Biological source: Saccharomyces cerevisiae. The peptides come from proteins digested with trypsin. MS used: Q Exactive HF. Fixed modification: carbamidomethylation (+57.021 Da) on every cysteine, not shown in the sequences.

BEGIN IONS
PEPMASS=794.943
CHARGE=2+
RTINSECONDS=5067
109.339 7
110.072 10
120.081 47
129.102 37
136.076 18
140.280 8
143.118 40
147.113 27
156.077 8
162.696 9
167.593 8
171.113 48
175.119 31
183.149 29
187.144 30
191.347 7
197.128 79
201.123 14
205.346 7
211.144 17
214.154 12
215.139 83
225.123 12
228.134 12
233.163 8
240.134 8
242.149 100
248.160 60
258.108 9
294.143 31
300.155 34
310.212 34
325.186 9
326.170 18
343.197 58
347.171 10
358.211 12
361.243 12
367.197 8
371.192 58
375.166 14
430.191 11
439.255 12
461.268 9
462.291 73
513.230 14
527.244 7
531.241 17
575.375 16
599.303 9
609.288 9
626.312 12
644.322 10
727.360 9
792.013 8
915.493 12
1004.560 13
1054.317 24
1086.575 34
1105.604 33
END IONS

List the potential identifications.
AGLEITSDNLLTITK (99%)

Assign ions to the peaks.
129.102 (y1-H2O); 147.113 (y1); 214.154 (a3); 242.149 (b3); 248.160 (y2); 300.155 (int GLE); 343.197 (a4); 361.243 (y3); 371.192 (b4); 430.191 (int SDNL); 462.291 (y4); 575.375 (y5); 1004.560 (y9); 1105.604 (y10)

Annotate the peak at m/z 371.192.
The signal at m/z 371.192 is annotated b4: the first 4 residues (AGLE), charge 1+.

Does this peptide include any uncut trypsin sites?
None present.

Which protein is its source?
Large ribosomal subunit protein P1B (RPP1B, P10622), residues 16 to 30.

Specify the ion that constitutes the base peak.
The signal at m/z 242.149 corresponds to b3, namely the first 3 residues (AGL), charge 1+.